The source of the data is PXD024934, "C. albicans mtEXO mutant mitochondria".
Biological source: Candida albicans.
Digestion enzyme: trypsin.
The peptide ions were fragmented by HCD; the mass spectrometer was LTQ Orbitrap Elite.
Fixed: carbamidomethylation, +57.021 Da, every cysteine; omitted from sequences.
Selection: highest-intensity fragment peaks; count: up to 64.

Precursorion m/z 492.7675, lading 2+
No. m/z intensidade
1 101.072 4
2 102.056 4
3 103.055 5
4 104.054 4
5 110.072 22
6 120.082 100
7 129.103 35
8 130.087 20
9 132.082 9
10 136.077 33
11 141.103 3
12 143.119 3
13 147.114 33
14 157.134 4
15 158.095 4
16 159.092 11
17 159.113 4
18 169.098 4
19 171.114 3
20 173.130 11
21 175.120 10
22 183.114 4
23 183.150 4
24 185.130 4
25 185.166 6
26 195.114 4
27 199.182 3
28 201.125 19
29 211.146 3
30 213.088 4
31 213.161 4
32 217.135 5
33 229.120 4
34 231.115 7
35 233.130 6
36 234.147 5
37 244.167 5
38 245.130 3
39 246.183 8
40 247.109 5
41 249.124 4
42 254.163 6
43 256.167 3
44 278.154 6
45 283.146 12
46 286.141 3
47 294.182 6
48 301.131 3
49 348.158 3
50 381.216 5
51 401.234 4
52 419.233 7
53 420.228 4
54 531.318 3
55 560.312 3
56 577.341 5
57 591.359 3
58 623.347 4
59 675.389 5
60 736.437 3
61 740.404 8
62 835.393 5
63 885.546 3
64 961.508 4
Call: FPYSLVMK, probability 0.98
Molecular formula: C48H73N9O11S
Monoisotopic mass: 983.5150 Da
Intensity explained: 59%
Cleavages seen: 5 of 7
Protein: DUF202 domain-containing protein (CAALFM_CR05640CA, Q59PR4)
Neutral mass: 983.520 Da
Fragment matches:
* 147.114 = y1
* 278.154 = y2
* 577.341 = y5
* 740.404 = y6
* 419.233 = y7^2
* 245.130 = b2
* 129.103 = y1-18
* 130.087 = y1-17
* 560.312 = y5-17
* 217.135 = a2
* 173.130 = internal-SL-28
* 183.114 = internal-SL-18
* 185.166 = internal-LV-28
* 201.125 = internal-SL
* 213.161 = internal-LV
* 231.115 = internal-VM
* 348.158 = internal-PYS
* 104.054 = imm(M)
* 120.082 = imm(F)
* 136.077 = imm(Y)